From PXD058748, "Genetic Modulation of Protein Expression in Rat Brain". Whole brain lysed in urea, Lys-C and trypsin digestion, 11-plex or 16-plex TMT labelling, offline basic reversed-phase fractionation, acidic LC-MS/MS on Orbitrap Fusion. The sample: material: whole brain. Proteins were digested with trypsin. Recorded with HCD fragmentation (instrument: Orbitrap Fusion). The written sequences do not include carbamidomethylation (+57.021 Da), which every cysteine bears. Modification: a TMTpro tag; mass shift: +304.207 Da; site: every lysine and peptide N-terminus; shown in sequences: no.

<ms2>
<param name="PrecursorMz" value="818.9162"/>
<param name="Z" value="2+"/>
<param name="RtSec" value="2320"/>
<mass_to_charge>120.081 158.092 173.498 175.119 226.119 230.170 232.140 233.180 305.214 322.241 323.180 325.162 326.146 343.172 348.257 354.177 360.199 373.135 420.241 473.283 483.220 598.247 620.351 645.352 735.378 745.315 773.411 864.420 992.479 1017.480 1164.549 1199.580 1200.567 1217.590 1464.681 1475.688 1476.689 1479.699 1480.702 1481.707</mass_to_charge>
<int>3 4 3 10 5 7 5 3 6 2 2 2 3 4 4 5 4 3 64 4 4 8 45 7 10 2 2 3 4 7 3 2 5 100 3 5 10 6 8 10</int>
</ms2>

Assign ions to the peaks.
{"120.081": "F immonium", "158.092": "y1-NH3", "175.119": "y1", "226.119": "internal PQ", "232.140": "y2", "305.214": "tag ion", "343.172": "y3-NH3", "354.177": "internal PQQ", "360.199": "y3", "373.135": "internal QED", "420.241": "b1", "473.283": "y4", "483.220": "internal PQQE", "598.247": "internal PQQED", "620.351": "y5", "645.352": "b3", "735.378": "y6", "745.315": "internal PQQEDF", "773.411": "b4", "864.420": "y7", "992.479": "y8", "1017.480": "b6", "1164.549": "b7", "1199.580": "y10-H2O", "1200.567": "y10-NH3", "1217.590": "y10"}

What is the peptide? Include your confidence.
  DPQQEDFLQGR (99%)

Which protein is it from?
E3 ubiquitin-protein ligase UBR4 (Ubr4, Q2TL32), residues 4367 to 4377.